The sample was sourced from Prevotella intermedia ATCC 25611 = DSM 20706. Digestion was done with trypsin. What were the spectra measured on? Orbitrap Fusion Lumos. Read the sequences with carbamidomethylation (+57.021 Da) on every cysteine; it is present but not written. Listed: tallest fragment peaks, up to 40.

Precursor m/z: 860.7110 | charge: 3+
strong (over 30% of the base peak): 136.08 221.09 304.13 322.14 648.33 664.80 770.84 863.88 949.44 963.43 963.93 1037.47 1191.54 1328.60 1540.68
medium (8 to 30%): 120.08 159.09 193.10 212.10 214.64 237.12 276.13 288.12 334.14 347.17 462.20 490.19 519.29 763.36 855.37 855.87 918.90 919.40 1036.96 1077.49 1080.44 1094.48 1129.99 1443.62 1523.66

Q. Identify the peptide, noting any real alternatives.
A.
1. YGTADFAQWPDHNQWDESERK 99%

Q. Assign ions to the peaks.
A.
- 519.29: y4
- 648.33: y5
- 763.36: y6
- 949.44: y7
- 1077.49: y8
- 1191.54: y9
- 1328.60: y10
- 664.80: y10(2+)
- 1443.62: y11
- 1540.68: y12
- 770.84: y12(2+)
- 863.88: y13(2+)
- 963.43: y15(2+)
- 1036.96: y16(2+)
- 1094.48: y17(2+)
- 1129.99: y18(2+)
- 221.09: b2
- 322.14: b3
- 1523.66: y12-NH3
- 855.37: y13-NH3(2+)
- 918.90: y14-H2O(2+)
- 919.40: y14-NH3(2+)
- 304.13: b3-H2O
- 490.19: b5-H2O
- 193.10: a2
- 288.12: internal-TAD
- 334.14: internal-ADF
- 347.17: internal-FAQ
- 462.20: internal-DFAQ
- 120.08: immonium F
- 136.08: immonium Y
- 159.09: immonium W
- 855.87: y13-NH3(2+) iso1
- 963.93: y15(2+) iso1
- 1037.47: y16(2+) iso1

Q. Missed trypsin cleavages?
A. Yes, 1: after R20.

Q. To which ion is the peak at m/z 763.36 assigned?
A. What appears at m/z 763.36 is y6, namely the last 6 residues (DESERK), charge 1+.

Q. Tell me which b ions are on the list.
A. b2 and b3.

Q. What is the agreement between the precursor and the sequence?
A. Theoretical m/z 860.7107; mass error +0.4 ppm.